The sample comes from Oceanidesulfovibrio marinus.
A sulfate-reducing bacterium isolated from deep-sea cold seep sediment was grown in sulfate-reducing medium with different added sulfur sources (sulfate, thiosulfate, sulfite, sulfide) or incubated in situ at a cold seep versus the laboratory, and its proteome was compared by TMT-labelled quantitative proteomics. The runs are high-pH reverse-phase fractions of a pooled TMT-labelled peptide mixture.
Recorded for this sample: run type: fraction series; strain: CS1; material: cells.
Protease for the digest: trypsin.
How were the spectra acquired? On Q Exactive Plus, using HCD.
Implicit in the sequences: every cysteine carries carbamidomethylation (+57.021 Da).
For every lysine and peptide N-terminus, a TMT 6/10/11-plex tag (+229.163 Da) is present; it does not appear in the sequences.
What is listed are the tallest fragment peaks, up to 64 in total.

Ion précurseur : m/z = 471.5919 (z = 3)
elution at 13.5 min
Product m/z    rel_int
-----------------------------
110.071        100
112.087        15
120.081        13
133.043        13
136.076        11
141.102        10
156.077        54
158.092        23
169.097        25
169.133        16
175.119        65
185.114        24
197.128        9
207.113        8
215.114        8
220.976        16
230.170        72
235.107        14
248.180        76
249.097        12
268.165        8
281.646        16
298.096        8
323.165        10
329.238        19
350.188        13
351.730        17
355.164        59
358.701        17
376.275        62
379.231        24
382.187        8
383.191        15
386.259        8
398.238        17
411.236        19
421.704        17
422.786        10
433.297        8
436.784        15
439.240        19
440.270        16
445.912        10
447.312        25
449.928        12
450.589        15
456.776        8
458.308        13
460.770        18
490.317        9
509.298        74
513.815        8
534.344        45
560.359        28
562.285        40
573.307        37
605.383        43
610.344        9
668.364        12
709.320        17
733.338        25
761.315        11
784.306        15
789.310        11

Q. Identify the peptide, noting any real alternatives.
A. AM(+15.99)NM(+15.99)VASAK
Est. probability: 0.99

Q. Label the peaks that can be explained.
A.
230.170 intact tag
376.275 y1
447.312 y2
534.344 y3
562.285 b3
605.383 y4
709.320 b4

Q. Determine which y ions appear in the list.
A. y1, y2, y3 and y4.

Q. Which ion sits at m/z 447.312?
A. m/z 447.312, ion y2, the last 2 residues (AK), charge 1+.